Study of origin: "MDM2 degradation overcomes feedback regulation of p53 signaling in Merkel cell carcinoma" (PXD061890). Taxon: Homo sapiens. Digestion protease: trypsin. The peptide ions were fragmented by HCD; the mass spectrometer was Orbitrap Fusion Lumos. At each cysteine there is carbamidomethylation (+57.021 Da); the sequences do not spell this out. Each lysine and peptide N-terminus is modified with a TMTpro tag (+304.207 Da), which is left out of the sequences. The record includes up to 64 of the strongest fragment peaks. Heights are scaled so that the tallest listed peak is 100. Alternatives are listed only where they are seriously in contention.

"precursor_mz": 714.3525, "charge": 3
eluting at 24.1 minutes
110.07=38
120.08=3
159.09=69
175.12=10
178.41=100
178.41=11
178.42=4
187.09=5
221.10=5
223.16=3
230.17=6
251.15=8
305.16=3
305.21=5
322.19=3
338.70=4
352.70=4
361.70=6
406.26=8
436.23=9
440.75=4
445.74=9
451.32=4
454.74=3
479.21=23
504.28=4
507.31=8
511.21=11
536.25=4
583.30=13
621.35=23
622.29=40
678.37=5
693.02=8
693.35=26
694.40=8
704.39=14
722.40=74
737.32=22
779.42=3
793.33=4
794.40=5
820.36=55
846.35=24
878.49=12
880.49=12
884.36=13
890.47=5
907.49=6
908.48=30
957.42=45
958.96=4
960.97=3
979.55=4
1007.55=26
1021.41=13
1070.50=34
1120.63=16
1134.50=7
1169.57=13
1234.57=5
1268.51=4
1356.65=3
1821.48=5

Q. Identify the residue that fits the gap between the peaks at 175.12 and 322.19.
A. Spacing 147.07 -> phenylalanine (F), residue mass 147.07.

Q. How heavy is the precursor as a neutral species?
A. Result 2140.036 Da; calc: (m/z − 1.00728) × 3.

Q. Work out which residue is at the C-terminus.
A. The residue is arginine (R).

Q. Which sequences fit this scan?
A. TTNTWVLHM[Oxidation]DGENFR (very high, 99%)

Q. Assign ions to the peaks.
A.
m/z 175.12: y1+
m/z 322.19: y2+
m/z 436.23: y3+
m/z 622.29: y5+
m/z 737.32: y6+
m/z 884.36: y7+
m/z 1021.41: y8+
m/z 511.21: y8++
m/z 1134.50: y9+
m/z 406.26: b1+
m/z 507.31: b2+
m/z 621.35: b3+
m/z 722.40: b4+
m/z 908.48: b5+
m/z 1007.55: b6+
m/z 1120.63: b7+
m/z 305.16: y2-NH3+
m/z 820.36: y7-CH4SO+
m/z 957.42: y8-CH4SO+
m/z 479.21: y8-CH4SO++
m/z 1070.50: y9-CH4SO+
m/z 1169.57: y10-CH4SO+
m/z 704.39: b4-H2O+
m/z 890.47: b5-H2O+
m/z 694.40: a4+
m/z 880.49: a5+
m/z 979.55: a6+
m/z 693.02: precursor-CH4SO+++
m/z 223.16: int. LH-CO
m/z 251.15: int. LH
m/z 110.07: immonium H
m/z 120.08: immonium F
m/z 159.09: immonium W
m/z 305.21: whole tag

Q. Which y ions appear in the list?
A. y1, y2, y3, y5, y6, y7, y8 and y9.